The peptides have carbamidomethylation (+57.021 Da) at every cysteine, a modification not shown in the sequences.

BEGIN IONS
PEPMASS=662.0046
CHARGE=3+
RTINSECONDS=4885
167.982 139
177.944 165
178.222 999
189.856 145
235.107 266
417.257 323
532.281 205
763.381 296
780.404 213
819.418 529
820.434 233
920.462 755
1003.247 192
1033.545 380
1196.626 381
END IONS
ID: STIGGQIMYLTGMVDK[GG]R
Confidence: 90%
Modifications: a diglycine remnant of ubiquitin on K16
Molecular formula: C84H142N24O27S2
Precursor error: +0.1 ppm
Share of listed intensity explained: 49%
Bond coverage: 6 of 16
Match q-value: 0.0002
From protein: Eukaryotic peptide chain release factor GTP-binding subunit ERF3A (GSPT1, P15170)
Position in protein: 88-104
Protein's organism: Homo sapiens
Assignments: [(417.26, "y2"), (532.28, "y3"), (819.42, "y6"), (920.46, "y7"), (1033.55, "y8"), (1196.63, "y9")]

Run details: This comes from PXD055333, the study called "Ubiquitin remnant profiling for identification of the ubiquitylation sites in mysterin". Organism of origin: Homo sapiens. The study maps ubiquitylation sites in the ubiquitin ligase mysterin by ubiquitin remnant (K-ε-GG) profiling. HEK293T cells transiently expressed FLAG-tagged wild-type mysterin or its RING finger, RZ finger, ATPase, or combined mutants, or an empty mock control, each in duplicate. The sample: strain: HEK293T; material: cells; genotype: mysterin RING finger and RZ finger mutant (H4014N/H4509A) overexpression; extract: K-ε-GG ubiquitin remnant peptide enrichment. Digested with trypsin. Fragment spectra were generated by HCD and measured on Orbitrap Fusion Lumos.